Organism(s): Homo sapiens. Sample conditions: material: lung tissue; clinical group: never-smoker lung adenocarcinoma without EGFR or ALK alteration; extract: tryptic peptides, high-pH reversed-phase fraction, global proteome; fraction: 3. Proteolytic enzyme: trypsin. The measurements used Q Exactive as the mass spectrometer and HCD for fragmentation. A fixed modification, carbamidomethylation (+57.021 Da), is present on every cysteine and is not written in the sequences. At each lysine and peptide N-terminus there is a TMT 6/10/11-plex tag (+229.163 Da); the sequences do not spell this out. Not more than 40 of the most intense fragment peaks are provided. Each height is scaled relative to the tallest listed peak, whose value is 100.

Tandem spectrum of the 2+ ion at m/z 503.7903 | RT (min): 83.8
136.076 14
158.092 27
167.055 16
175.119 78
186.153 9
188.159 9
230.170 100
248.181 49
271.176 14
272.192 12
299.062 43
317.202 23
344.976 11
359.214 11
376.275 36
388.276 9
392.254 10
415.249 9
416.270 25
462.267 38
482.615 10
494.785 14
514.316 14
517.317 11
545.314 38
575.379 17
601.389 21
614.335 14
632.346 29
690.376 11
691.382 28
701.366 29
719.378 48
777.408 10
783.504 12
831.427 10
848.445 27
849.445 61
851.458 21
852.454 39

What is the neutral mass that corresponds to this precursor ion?
1005.566 Da, calculated as (m/z − 1.00728) × 2.

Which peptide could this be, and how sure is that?
SVESSLR
Match confidence: 98%

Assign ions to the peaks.
m/z 158.092: y1-NH3
m/z 175.119: y1
m/z 230.170: tag ion
m/z 271.176: y2-NH3
m/z 317.202: b1
m/z 388.276: a2
m/z 416.270: b2
m/z 462.267: y4
m/z 494.785: precursor-H2O^2
m/z 517.317: a3
m/z 545.314: b3
m/z 614.335: b4-H2O
m/z 632.346: b4
m/z 690.376: y6
m/z 691.382: a5
m/z 701.366: b5-H2O
m/z 719.378: b5

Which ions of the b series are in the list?
b1, b2, b3, b4 and b5.

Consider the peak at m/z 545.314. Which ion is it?
The peak at m/z 545.314 is the ion b3, which here means the first 3 residues (SVE), charge 1+.

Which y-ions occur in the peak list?
y1, y4 and y6.